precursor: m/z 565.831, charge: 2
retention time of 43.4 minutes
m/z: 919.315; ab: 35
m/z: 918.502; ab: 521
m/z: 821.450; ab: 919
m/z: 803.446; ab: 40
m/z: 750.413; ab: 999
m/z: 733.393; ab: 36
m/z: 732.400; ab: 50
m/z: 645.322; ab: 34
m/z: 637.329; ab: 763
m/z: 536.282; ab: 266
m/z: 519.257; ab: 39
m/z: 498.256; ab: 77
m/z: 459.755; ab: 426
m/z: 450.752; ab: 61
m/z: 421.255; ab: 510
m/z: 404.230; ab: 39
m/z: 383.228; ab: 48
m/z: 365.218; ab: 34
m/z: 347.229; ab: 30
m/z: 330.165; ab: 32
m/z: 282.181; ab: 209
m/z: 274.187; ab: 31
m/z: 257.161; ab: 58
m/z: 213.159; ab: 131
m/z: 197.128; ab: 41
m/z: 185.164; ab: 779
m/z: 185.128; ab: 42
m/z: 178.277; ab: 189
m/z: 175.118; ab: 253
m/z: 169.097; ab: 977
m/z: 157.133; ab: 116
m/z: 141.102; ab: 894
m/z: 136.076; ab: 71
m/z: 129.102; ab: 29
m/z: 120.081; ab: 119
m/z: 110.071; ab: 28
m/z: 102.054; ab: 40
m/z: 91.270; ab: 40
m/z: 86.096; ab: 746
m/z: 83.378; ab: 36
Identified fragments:
ion	m/z
y1+	175.118
y2+	274.187
y3+	421.255
y4+	536.282
y5+	637.329
y6+	750.413
y7+	821.450
y8+	918.502
y8++	459.755
b2+	213.159
y2-NH3+	257.161
y3-NH3+	404.230
y4-NH3+	519.257
y6-H2O+	732.400
y6-NH3+	733.393
y7-H2O+	803.446
y8-H2O++	450.752
a2+	185.164
internal PA-CO	141.102
internal AL-CO	157.133
internal PA	169.097
internal AL	185.128
internal VP	197.128
internal PAL	282.181
internal LTD	330.165
internal PALT	383.228
internal PALTD	498.256
internal PALTDF	645.322
L/I immonium	86.096
F immonium	120.081
Candidate: LVPALTDFVR (confidence 0.99)
Chemical formula: C53H87N13O14; Calculated mass: 1129.6495 Da; Intensity explained: 95%; Cleavages seen: 8 of 9; Protein's organism: Homo sapiens; Measured neutral mass: 1129.647 Da; Termini: one end was not made by the enzyme; Order taken from the database: L1-V2

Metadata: Sample origin: Homo sapiens. Experimental condition: material: conditioned medium; strain: follower subpopulation. Enzyme: trypsin. Precursors were fragmented using HCD; instrument: Thermo Orbitrap Fusion Lumos Tribrid.